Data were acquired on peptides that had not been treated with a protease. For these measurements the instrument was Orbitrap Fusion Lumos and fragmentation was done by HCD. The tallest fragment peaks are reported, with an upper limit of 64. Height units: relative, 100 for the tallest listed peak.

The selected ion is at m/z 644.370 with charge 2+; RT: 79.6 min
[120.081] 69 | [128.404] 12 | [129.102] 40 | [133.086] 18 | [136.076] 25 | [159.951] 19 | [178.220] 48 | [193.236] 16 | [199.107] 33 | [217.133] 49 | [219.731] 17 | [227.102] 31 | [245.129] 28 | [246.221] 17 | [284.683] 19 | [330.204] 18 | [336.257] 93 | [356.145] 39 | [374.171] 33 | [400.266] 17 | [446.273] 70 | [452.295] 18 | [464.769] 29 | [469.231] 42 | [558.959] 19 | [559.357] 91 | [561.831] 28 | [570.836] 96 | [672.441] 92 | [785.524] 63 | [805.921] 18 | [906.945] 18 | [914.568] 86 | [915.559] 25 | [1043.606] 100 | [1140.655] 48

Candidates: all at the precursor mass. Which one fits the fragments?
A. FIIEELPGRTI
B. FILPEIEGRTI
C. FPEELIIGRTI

Select C (FPEELIIGRTI).

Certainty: very strong, 99%
Fragment ions: 120.08 imm. F | 199.11 internal-PE-CO | 217.13 a_2 | 227.10 internal-PE | 245.13 b_2 | 356.15 internal-PEE | 374.17 b_3 | 446.27 y_4 | 469.23 internal-PEEL | 559.36 y_5 | 561.83 y_10-H2O 2+ | 570.84 y_10 2+ | 672.44 y_6 | 785.52 y_7 | 914.57 y_8 | 1043.61 y_9 | 1140.66 y_10